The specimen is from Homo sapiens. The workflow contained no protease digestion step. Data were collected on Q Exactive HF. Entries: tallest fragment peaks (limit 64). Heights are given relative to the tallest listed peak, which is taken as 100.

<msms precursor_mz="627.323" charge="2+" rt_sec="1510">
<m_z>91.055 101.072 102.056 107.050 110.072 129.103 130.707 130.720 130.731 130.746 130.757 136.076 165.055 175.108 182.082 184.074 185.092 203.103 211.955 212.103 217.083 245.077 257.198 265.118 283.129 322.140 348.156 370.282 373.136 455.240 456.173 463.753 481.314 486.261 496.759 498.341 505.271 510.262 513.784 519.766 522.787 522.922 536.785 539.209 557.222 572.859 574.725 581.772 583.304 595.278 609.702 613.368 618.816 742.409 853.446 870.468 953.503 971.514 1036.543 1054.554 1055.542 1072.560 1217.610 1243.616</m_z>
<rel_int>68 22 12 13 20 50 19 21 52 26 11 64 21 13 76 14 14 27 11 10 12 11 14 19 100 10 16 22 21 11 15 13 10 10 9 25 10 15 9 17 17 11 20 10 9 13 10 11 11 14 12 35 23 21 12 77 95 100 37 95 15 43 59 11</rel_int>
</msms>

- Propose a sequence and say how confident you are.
  KKIQDEQTTY
Match probability: 0.99
Not ruled out: n/a

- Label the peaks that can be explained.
  b(8) (971.514); y(2) (283.129); b(8)-H2O (953.503); b(9)-H2O (1054.554); b(7) (870.468); y(1) (182.082); immonium Y (136.076); b(9) (1072.560); b(5) (613.368); int(TT) (203.103); b(4) (498.341); parent-NH3^2 (618.816); b(3) (370.282); immonium Q (101.072); b(6) (742.409); int(QDE) (373.136); b(9)^2 (536.785); y(2)-H2O (265.118); b(9)-NH3 (1055.542); int(TT-H2O) (185.092); b(2) (257.198); int(TT-CO) (175.108); immonium E (102.056); b(7)-NH3 (853.446); int(DE-CO) (217.083); int(DE) (245.077); b(4)-NH3 (481.314); b(8)^2 (486.261)